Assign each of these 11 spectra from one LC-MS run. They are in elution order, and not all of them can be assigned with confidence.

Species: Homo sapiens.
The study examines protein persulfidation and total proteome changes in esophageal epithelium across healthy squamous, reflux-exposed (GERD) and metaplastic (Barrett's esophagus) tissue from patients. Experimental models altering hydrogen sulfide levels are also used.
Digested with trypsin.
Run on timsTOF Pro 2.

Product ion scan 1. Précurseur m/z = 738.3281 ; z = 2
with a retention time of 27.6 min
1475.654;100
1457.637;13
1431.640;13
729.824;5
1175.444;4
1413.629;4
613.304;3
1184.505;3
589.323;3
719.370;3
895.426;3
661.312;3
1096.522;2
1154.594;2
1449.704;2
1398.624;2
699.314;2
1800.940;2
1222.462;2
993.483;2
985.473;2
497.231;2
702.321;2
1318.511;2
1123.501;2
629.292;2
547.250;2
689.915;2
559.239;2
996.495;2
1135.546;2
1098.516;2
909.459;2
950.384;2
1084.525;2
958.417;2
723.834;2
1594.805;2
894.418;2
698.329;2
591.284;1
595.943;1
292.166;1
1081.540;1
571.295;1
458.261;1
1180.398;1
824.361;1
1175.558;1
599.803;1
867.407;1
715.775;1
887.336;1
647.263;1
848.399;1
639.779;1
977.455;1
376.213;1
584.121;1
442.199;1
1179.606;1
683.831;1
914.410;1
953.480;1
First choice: none found

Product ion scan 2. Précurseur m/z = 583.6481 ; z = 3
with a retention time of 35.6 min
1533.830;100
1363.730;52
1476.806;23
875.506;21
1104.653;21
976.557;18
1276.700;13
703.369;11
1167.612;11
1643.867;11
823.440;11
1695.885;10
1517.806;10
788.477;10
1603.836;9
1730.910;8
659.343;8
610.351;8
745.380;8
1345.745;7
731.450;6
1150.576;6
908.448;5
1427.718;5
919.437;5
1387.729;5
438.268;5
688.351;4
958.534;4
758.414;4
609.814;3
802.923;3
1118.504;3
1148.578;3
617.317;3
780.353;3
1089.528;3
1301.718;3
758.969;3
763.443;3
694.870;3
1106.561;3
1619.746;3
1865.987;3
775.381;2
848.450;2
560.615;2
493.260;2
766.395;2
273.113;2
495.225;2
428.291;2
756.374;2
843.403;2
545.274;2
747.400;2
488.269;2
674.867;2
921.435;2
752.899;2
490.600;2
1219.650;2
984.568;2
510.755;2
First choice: SQGLSGDKTSGFRPIAK [very strong]
Mass error: +0.4 ppm; Explained intensity: 59%; Bond coverage: 12 of 16; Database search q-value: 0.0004
Peak assignments: 1533.830 (y15); 1363.730 (y13); 1476.806 (y14); 875.506 (y8); 1104.653 (y10); 976.557 (y9); 1276.700 (y12); 1643.867 (y16-H2O); 788.477 (y7); 610.351 (y11^2+); 731.450 (y6); 958.534 (y9-H2O); 758.414 (y15-H2O^2+); 766.395 (b15^2+); 428.291 (y4)

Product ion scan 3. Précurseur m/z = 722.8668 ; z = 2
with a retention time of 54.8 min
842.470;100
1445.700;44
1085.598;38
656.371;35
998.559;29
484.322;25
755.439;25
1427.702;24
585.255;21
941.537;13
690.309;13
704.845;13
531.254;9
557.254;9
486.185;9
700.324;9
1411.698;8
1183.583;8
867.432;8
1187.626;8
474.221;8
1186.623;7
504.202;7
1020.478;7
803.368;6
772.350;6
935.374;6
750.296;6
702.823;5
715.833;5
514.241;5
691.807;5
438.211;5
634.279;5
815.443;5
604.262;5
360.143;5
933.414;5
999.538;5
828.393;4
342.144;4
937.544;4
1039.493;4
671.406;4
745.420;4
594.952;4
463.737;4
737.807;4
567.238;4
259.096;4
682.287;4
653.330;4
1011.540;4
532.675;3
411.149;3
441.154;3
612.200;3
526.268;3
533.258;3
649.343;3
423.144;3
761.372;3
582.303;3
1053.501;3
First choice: EETSGVSVGDPVLR [very strong]
Mass error: -1.0 ppm; Explained intensity: 50%; Bond coverage: 8 of 13; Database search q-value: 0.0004
Peak assignments: 842.470 (y8); 1085.598 (y11); 656.371 (y6); 998.559 (y10); 484.322 (y4); 755.439 (y7); 585.255 (b6-H2O); 941.537 (y9); 486.185 (b5-H2O); 1187.626 (y12 iso1); 1186.623 (y12); 360.143 (b3); 259.096 (b2); 649.343 (y13-H2O^2+)

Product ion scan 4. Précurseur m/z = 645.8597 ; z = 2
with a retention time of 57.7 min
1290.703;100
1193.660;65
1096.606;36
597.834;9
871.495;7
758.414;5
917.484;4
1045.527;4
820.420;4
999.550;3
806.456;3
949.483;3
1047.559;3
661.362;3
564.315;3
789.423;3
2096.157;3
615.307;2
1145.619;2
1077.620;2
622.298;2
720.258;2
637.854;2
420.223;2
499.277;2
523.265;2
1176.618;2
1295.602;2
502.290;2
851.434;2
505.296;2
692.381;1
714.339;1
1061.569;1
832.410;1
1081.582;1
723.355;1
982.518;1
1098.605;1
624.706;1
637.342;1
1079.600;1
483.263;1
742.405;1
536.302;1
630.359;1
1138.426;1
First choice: PPPQLQQQQVK [very strong]
Mass error: -3.4 ppm; Explained intensity: 80%; Bond coverage: 9 of 10; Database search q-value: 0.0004
Peak assignments: 1290.703 (prec); 1193.660 (y10); 1096.606 (y9); 871.495 (y7); 758.414 (y6); 917.484 (b8); 1045.527 (b9); 999.550 (y8); 661.362 (b6); 564.315 (internal PPQLQ); 789.423 (b7); 420.223 (b4); 1176.618 (y10-NH3); 502.290 (y4); 982.518 (y8-NH3); 637.342 (prec-NH3^2+); 630.359 (y5)

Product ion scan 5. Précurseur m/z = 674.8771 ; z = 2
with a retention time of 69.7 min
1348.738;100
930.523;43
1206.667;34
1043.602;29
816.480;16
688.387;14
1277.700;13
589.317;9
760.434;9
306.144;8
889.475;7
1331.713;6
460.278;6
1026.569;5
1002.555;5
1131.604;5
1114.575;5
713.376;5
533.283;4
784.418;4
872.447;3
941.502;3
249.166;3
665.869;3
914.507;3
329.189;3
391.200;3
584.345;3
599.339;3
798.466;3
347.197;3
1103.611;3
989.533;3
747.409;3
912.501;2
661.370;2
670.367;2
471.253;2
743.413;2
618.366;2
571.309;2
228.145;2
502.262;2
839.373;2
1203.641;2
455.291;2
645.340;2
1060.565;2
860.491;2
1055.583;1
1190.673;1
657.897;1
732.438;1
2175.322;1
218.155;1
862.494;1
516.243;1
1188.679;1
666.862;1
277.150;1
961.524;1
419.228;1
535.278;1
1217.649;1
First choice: AAYLNKVELEAK [very strong]
Mass error: -0.1 ppm; Explained intensity: 82%; Bond coverage: 10 of 11; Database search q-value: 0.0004
Peak assignments: 1348.738 (prec); 930.523 (y8); 1206.667 (y10); 1043.602 (y9); 816.480 (y7); 688.387 (y6); 1277.700 (y11); 589.317 (y5); 760.434 (b7); 306.144 (b3); 889.475 (b8); 460.278 (y4); 1026.569 (y9-NH3); 1002.555 (b9); 1131.604 (b10); 1114.575 (b10-NH3); 872.447 (b8-NH3); 665.869 (prec-H2O^2+); 798.466 (y7-H2O); 347.197 (y3); 1103.611 (a10); 912.501 (y8-H2O); 661.370 (b6); 670.367 (y6-H2O); 471.253 (internal NKVE); 743.413 (b7-NH3); 571.309 (y5-H2O); 732.438 (a7); 516.243 (b5-NH3); 419.228 (b4)

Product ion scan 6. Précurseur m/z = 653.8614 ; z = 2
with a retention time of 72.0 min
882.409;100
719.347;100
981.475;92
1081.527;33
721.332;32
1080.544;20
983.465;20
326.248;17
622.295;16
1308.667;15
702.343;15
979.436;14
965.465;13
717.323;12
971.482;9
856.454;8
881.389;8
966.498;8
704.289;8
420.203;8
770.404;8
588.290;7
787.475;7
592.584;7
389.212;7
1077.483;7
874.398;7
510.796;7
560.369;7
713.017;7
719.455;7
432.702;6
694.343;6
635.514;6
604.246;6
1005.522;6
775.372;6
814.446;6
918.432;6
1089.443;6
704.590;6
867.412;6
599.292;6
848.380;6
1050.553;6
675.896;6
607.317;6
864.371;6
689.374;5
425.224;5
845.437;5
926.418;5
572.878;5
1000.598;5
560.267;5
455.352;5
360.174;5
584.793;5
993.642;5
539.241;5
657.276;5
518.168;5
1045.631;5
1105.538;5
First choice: LLVVYPW[Dioxidation]TQR [strong]
Mass error: +0.1 ppm; Explained intensity: 44%; Bond coverage: 5 of 9; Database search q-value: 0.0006
Peak assignments: 882.409 (y6); 719.347 (y5); 981.475 (y7); 1080.544 (y8); 326.248 (b3); 622.295 (y4); 432.702 (y6-H2O^2+); 360.174 (y5^2+)

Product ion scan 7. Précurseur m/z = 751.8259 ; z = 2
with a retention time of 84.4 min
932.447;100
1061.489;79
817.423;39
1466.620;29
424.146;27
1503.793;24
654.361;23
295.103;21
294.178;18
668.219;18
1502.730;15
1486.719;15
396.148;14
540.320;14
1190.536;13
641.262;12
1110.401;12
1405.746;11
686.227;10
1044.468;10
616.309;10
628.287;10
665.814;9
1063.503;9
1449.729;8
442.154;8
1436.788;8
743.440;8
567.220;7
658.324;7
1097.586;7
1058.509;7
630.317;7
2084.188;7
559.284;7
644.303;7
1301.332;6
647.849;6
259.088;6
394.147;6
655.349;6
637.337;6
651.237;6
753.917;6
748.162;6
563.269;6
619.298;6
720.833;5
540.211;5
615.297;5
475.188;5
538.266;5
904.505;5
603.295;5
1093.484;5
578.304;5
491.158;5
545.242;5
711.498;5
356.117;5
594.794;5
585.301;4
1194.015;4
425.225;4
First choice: GN[Ammonia-loss]GTEEDYNFVFK [moderate]
Peak assignments: 932.447 (y7); 1061.489 (y8); 817.423 (y6); 424.146 (b5-H2O); 654.361 (y5); 295.103 (b4-H2O); 294.178 (y2); 668.219 (b7-H2O); 540.320 (y4); 1190.536 (y9); 1110.401 (b10); 686.227 (b7); 1044.468 (y8-NH3); 442.154 (b5); 637.337 (y5-NH3); 540.211 (internal DYNF)

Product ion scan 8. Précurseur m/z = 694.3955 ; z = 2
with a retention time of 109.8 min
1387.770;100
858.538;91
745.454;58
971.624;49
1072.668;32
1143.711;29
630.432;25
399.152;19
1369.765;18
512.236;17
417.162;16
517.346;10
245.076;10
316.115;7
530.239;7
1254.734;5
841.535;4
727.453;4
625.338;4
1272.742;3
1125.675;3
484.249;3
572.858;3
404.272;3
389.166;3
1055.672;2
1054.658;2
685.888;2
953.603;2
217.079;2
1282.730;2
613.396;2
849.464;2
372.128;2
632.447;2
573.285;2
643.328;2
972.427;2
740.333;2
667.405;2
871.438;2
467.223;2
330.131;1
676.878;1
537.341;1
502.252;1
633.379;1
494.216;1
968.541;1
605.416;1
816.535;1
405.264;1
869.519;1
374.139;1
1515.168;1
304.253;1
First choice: DEATIIDILTKR [very strong]
Mass error: +3.3 ppm; Explained intensity: 88%; Bond coverage: 8 of 11; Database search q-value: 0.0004
Peak assignments: 1387.770 (prec); 858.538 (y7); 745.454 (y6); 971.624 (y8); 1072.668 (y9); 1143.711 (y10); 630.432 (y5); 399.152 (b4-H2O); 512.236 (b5-H2O); 417.162 (b4); 517.346 (y4); 245.076 (b2); 316.115 (b3); 530.239 (b5); 1254.734 (y11-H2O); 727.453 (y6-H2O); 1272.742 (y11); 389.166 (a4); 1054.658 (y9-H2O); 685.888 (prec-NH3^2+); 953.603 (y8-H2O); 217.079 (a2); 613.396 (y5-NH3); 643.328 (b6); 740.333 (b7-H2O); 871.438 (b8); 502.252 (a5)

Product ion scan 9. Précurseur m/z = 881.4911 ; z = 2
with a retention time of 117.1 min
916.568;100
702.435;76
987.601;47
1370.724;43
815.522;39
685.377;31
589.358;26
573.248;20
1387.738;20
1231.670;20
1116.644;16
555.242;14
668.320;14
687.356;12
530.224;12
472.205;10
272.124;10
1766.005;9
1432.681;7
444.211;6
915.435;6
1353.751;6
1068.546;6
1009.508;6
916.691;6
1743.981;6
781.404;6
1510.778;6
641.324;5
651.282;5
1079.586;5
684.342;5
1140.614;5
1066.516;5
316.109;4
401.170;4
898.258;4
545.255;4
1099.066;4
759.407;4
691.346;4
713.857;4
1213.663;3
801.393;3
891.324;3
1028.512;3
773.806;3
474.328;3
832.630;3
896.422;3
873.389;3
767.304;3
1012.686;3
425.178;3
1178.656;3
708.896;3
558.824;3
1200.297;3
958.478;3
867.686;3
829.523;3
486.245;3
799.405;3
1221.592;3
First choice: M[Oxidation]VKGVDEATIIDILTK [very strong]
Mass error: +4.7 ppm; Explained intensity: 62%; Bond coverage: 9 of 15; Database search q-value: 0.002
Peak assignments: 916.568 (y8); 702.435 (y6); 987.601 (y9); 1370.724 (y13-NH3); 815.522 (y7); 685.377 (y13-H2O^2+); 589.358 (y5); 1387.738 (y13); 1231.670 (y11); 1116.644 (y10); 272.124 (internal GVD); 1213.663 (y11-H2O); 474.328 (y4); 558.824 (y10^2+)

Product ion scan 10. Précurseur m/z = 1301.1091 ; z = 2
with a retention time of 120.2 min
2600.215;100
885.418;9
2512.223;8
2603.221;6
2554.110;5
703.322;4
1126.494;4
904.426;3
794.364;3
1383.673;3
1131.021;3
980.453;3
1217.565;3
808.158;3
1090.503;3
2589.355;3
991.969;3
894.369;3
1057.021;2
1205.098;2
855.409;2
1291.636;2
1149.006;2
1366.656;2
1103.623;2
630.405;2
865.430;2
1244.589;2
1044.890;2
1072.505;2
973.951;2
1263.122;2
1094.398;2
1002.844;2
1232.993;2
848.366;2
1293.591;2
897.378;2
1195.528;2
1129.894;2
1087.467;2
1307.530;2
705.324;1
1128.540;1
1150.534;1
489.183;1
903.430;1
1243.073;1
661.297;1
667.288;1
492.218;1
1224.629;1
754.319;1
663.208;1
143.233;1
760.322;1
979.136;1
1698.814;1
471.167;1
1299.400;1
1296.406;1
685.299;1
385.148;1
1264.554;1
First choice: ETEEITSLWQGSLFN[Deamidated]ANYDVQR [moderate] / ETEEITSLWQGSLFNAN[Deamidated]YDVQR [very weak]
Positional isomers that this scan does not fully resolve.
Peak assignments, assuming the first: 885.418 (b8-H2O); 703.322 (b6); 794.364 (y6); 980.453 (y8); 1217.565 (b10); 991.969 (y17-NH3^2+); 1057.021 (y18^2+); 1366.656 (y12-H2O); 865.430 (y7); 489.183 (b4); 903.430 (b8); 1698.814 (y14); 471.167 (b4-H2O); 685.299 (b6-H2O)

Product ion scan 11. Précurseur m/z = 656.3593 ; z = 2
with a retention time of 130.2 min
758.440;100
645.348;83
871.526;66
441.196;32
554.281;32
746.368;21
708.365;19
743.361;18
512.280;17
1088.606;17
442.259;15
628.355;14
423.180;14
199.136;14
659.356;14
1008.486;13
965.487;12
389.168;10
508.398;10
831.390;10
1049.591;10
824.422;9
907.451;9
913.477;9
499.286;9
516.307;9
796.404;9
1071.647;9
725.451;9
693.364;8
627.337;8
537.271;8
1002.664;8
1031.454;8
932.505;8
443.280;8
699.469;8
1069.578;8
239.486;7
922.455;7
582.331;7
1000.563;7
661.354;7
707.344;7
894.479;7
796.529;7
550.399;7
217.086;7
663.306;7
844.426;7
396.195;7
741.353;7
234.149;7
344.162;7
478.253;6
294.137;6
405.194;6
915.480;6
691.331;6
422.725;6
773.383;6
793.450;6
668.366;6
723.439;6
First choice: ELS[Dehydrated]ELIEQLQK [moderate] / E[Dehydrated]LSELIEQLQK [very weak]
Positional isomers that this scan does not fully resolve.
Peak assignments, assuming the first: 758.440 (y6); 645.348 (y5); 871.526 (y7); 441.196 (b4); 554.281 (b5); 423.180 (b4-H2O); 907.451 (b8-NH3); 499.286 (y4-NH3); 516.307 (y4); 796.404 (b7); 627.337 (y5-H2O); 1069.578 (y9); 1000.563 (y8)